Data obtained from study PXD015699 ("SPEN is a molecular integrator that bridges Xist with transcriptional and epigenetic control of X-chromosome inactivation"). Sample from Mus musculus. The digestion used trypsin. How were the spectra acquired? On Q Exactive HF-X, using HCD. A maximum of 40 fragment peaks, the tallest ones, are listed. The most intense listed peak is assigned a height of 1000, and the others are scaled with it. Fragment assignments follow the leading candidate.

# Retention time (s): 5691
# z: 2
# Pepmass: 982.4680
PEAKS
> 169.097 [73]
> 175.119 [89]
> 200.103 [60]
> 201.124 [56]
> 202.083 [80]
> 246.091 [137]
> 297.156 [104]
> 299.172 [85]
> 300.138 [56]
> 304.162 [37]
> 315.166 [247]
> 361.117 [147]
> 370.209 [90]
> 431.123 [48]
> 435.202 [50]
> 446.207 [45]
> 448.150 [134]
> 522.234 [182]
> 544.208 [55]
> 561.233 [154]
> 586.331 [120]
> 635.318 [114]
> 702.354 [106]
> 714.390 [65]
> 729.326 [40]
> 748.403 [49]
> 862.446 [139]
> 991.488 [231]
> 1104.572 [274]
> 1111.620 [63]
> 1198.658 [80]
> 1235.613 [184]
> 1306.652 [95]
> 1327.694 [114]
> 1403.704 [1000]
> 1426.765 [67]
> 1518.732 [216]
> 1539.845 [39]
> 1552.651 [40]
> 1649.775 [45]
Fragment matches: internal PA = 169.097, y1 = 175.119, b2 = 201.124, internal SN = 202.083, internal NM = 246.091, b3-18 = 297.156, internal PAM = 300.138, y2 = 304.162, b3 = 315.166, internal NMD = 361.117, y3 = 435.202, b4 = 446.207, internal SNMD = 448.150, y4 = 522.234, b5-17 = 544.208, b5 = 561.233, y5 = 635.318, y12^2 = 702.354, b7 = 729.326, y6 = 748.403, y7 = 862.446, y8 = 991.488, y9 = 1104.572, y10 = 1235.613, y11 = 1306.652, y12 = 1403.704, y13 = 1518.732, y14 = 1649.775
Likeliest peptide: LSNMDPAMLENLLSMER, almost certain, 99%
Mods: none | Chemical formula: C81H138N22O28S3 | Theoretical neutral mass: 1962.9213 Da | Precursor mass error: +0.1 ppm | Bonds covered: 15 of 16 | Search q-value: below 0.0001 | Protein's organism: Mus musculus | Order not fixed by the main ion series: L1-S2